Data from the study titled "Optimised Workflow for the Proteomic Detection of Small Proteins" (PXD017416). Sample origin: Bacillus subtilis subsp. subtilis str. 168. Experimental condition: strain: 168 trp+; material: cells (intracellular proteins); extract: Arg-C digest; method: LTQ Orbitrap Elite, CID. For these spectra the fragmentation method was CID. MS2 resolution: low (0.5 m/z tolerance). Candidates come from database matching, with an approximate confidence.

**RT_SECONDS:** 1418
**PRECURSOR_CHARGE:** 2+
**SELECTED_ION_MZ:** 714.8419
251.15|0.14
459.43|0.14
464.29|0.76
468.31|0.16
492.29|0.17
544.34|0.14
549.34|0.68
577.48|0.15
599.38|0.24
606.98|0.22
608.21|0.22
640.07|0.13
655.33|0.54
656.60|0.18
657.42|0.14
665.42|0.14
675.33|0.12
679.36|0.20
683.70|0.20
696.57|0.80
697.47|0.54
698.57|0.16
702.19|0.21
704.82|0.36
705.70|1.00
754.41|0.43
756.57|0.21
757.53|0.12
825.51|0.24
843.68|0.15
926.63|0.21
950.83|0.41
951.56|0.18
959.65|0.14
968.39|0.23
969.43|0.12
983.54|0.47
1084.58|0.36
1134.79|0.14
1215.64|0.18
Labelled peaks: y4 (492.29) | y5 +Y (655.33) | y6 +V (754.41) | y7 +A (825.51) | y8 +T (926.63) | y9 +G (983.54) | y10 +T (1084.58) | y11 +M (1215.64) | y12++ +N (665.42) | b7 (675.33) | y11-H2O++ (599.38) | precursor-H2O++ (705.70)
Best candidate: VNMTGTAVYSETR
Probability correct: 99%
Competing matches: none close
Modifications: none
Formula: C59H97N17O22S
Monoisotopic mass: 1427.6715 Da
Mass error: -1.6 ppm
Matched intensity: 36%
Backbone bonds with an ion: 9 of 12
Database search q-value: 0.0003
Protein match: Uncharacterized isomerase YfhB (yfhB, O31570)
Position in protein: 277-289
Organism: Bacillus subtilis
Precursor neutral mass: 1427.669 Da
Order not shown by the fragments: S10-R13